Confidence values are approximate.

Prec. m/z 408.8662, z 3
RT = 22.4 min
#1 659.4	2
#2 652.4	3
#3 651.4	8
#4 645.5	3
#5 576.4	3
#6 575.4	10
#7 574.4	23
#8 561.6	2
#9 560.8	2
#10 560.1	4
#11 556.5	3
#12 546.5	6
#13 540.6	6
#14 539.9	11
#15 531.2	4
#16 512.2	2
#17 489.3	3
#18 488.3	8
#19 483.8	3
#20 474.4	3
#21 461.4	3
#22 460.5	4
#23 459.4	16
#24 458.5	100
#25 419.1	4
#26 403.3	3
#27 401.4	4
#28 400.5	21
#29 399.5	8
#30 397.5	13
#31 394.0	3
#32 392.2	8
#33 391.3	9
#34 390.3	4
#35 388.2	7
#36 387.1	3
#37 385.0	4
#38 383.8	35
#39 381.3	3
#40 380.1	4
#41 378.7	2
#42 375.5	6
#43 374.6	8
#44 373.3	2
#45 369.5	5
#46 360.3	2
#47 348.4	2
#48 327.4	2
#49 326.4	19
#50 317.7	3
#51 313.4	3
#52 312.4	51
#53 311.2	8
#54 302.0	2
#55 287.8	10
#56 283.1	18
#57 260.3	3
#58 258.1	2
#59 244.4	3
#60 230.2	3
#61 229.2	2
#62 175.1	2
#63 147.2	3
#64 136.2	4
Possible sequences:
1. SREDYDAQLK - 99%
PTMs: none | Formula: C51H81N15O20 | Mass error: -1.2 ppm | Share of listed intensity explained: 27% | Bonds covered: 6 of 9 | Neutral mass: 1223.577 Da | Residues whose order the peaks leave open: S1-E3, A7-Q8
Fragment matches:
m/z 136.2: Y immonium
m/z 147.2: y1
m/z 260.3: y2
m/z 287.8: y5(2+)
m/z 326.4: b5(2+)
m/z 373.3: b3
m/z 383.8: b6(2+)
m/z 488.3: b4
m/z 489.3: b4 13C
m/z 539.9: b9(2+)
m/z 574.4: y5
m/z 575.4: y5 13C
m/z 651.4: b5
m/z 652.4: b5 13C

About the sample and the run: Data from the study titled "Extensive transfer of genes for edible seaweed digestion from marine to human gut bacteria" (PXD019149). The sample was prepared from Bacteroides thetaiotaomicron. The sample: strain: 3731. Cleavage enzyme: trypsin. Spectra were acquired by CID fragmentation; the instrument was LTQ Orbitrap Classic. Fragment m/z values are accurate only to about 0.5.